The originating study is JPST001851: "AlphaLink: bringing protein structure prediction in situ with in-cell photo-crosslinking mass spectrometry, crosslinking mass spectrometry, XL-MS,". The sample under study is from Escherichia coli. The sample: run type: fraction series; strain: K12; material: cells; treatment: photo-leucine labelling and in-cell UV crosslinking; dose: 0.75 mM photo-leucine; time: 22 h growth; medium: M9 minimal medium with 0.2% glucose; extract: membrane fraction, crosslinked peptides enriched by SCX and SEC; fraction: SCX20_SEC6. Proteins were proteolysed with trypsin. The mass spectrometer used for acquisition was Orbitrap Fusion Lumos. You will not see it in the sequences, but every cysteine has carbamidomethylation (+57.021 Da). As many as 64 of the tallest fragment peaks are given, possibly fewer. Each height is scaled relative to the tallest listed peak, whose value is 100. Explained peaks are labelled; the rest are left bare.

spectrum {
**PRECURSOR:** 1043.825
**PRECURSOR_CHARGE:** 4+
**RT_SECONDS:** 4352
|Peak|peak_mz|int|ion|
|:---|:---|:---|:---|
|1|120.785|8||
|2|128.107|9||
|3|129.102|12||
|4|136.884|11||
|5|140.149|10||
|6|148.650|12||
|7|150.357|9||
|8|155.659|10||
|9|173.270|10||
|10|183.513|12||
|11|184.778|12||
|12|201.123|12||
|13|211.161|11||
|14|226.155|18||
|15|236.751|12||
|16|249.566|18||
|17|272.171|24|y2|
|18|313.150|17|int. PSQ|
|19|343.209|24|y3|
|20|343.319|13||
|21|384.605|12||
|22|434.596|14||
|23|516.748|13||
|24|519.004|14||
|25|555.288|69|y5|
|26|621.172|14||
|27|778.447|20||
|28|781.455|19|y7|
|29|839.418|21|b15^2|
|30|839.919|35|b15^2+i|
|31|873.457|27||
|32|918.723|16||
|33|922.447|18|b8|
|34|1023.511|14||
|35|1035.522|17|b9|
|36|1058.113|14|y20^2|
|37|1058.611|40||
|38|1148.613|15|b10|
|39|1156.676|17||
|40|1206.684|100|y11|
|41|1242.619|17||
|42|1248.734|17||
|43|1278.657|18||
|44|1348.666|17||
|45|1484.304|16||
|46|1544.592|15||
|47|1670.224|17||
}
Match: RFDTAAM(+15.99)LILEANNTIAPVPKPGTTITIPSQLLLPDAPR
Posterior probability: 90%
Competing matches: none
Cleavages seen: 10 of 38 | Protein: Probable L,D-transpeptidase YnhG (ynhG, P76193) | Observed mass: 4171.271 Da | Residues the ladder does not order: R1-L8, E11-T15, I16-V19, P20-I28, P29-L32, P35-D36, P38-R39